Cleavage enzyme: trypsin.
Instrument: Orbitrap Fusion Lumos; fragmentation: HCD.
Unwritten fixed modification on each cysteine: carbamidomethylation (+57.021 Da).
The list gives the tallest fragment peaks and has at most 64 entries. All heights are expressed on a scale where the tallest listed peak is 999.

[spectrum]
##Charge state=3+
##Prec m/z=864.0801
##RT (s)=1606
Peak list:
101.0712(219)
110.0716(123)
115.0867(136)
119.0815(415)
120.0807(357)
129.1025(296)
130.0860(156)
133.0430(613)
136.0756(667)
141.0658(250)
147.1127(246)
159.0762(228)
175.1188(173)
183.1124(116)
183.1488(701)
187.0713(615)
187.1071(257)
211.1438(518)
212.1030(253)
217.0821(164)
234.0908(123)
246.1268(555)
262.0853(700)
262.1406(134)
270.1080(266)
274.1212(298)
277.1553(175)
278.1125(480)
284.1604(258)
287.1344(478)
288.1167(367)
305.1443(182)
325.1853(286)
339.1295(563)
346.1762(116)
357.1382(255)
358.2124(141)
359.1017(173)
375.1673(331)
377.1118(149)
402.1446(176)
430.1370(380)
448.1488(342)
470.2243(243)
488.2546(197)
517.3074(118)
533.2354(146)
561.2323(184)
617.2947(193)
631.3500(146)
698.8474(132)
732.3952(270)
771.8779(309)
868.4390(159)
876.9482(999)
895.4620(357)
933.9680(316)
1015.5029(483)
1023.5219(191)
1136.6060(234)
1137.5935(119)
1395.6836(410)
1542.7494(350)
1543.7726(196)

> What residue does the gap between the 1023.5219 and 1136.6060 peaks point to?
A difference of 113.0841 is observed; it matches leucine or isoleucine (L/I), residue mass 113.0841.

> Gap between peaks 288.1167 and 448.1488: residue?
The step is 160.0321; cysteine (C) with carbamidomethylation has residue mass 160.0306 and matches it.

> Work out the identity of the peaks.
Q immonium 101.0712 | F immonium 120.0807 | y1-H2O 129.1025 | y1-NH3 130.0860 | C(cam) immonium 133.0430 | Y immonium 136.0756 | y1 147.1127 | a2 159.0762 | PL-CO internal 183.1488 | b2 187.0713 | PL internal 211.1438 | NP internal 212.1030 | DT internal 217.0821 | TC-CO internal 234.0908 | CI-CO internal 246.1268 | TC internal 262.0853 | y2 262.1406 | b3-H2O 270.1080 | CI internal 274.1212 | IY internal 277.1553 | YN internal 278.1125 | b3 288.1167 | NPL internal 325.1853 | PLF internal 358.2124 | DTC-H2O internal 359.1017 | TCI internal 375.1673 | DTC internal 377.1118 | b4-H2O 430.1370 | b4 448.1488 | y4 517.3074 | a5 533.2354 | b5 561.2323 | PLFGSD internal 617.2947 | y5 631.3500 | y6 732.3952 | y13^2+ 771.8779 | y15-NH3^2+ 868.4390 | y15^2+ 876.9482 | y7 895.4620 | y16^2+ 933.9680 | y17^2+ 1015.5029 | y8 1023.5219 | y9 1136.6060 | y12 1395.6836 | y13 1542.7494

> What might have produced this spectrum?
ADTCIYNPLFGSDLQYTNRVDK, 0.99

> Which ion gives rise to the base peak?
The ion observed at m/z 876.9482 is y15^2+. It represents the last 15 residues (PLFGSDLQYTNRVDK), charge 2+.

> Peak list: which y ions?
y1, y2, y4, y5, y6, y7, y8, y9, y12, y13, y15, y16 and y17.